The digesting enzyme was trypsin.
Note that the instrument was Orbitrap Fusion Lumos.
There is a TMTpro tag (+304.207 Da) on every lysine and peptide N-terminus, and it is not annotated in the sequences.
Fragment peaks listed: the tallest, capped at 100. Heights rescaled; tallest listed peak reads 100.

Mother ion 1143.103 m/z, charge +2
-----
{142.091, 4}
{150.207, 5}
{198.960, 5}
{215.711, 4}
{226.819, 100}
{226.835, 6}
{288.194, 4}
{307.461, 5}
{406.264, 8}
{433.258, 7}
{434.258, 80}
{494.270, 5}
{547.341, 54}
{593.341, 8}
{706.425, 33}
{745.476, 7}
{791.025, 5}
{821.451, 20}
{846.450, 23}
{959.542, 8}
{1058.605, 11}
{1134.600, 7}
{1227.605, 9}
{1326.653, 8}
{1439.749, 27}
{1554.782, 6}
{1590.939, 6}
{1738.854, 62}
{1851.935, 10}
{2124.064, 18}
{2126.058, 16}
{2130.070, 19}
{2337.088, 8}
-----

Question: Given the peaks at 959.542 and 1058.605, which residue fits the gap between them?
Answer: Measured gap 99.063 versus residue mass 99.068: a match to valine (V).

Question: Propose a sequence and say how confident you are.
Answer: EIPSDIVYQDDLVTAFR - firm

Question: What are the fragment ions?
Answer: 406.264 is a1 | 434.258 is b1 | 494.270 is y4 | 547.341 is b2 | 593.341 is y5 | 706.425 is y6 | 821.451 is y7 | 846.450 is b5 | 959.542 is b6 | 1058.605 is b7 | 1134.600 is parent-NH3++ | 1227.605 is y10 | 1326.653 is y11 | 1439.749 is y12 | 1554.782 is y13 | 1738.854 is y15 | 1851.935 is y16

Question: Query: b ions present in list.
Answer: b1, b2, b5, b6 and b7.

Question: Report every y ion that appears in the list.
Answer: y4, y5, y6, y7, y10, y11, y12, y13, y15 and y16.

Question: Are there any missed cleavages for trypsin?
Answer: No site was missed.

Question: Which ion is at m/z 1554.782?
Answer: That peak, m/z 1554.782, is y13: the last 13 residues (DIVYQDDLVTAFR), charge 1+.